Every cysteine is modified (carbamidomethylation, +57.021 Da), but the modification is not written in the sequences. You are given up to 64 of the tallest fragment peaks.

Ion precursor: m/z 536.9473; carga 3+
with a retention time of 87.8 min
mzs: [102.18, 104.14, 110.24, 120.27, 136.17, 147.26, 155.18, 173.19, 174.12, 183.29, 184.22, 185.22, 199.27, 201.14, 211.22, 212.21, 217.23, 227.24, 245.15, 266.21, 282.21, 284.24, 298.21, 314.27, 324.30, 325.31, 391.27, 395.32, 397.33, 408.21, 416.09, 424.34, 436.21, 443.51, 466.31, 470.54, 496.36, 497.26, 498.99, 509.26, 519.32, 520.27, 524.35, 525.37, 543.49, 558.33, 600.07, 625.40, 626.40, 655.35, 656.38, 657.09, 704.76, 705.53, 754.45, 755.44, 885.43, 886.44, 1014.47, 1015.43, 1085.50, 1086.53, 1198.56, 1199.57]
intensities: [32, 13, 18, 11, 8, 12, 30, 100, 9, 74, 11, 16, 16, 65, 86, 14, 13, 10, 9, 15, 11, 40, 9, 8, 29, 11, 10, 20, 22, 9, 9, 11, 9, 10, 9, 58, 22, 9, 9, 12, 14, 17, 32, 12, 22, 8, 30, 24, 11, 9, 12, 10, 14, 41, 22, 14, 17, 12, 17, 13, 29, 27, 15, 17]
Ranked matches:
- AEPLIAEMEEVIHK (confidence 0.99)
PTMs: none
Chemical formula: C71H117N17O23S
Monoisotopic mass: 1607.8229 Da
Mass error: -1.8 ppm
Cleavages seen: 12 of 13
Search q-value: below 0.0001
Observed mass: 1607.820 Da
Stretches of unproven order: A1-E2
Labelled peaks: 147.26 -> y1 | 284.24 -> y2 | 397.33 -> y3 | 199.27 -> y3(2+) | 496.36 -> y4 | 625.40 -> y5 | 754.45 -> y6 | 885.43 -> y7 | 443.51 -> y7(2+) | 1014.47 -> y8 | 1085.50 -> y9 | 543.49 -> y9(2+) | 1198.56 -> y10 | 600.07 -> y10(2+) | 656.38 -> y11(2+) | 470.54 -> y12(3+) | 201.14 -> b2 | 298.21 -> b3 | 524.35 -> b5 | 266.21 -> y2-18 | 173.19 -> a2 | 104.14 -> imm. M | 110.24 -> imm. H | 497.26 -> y4 13C | 525.37 -> b5 13C | 626.40 -> y5 13C | 755.44 -> y6 13C | 886.44 -> y7 13C | 1015.43 -> y8 13C

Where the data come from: Sample conditions: organism: Salmonella enterica serovar Typhimurium; material: cells; medium: M9CA medium with glucose. For digestion, trypsin was used. Spectrometer: Orbitrap Fusion Lumos. The fragment scans are low resolution (about ±0.5 m/z).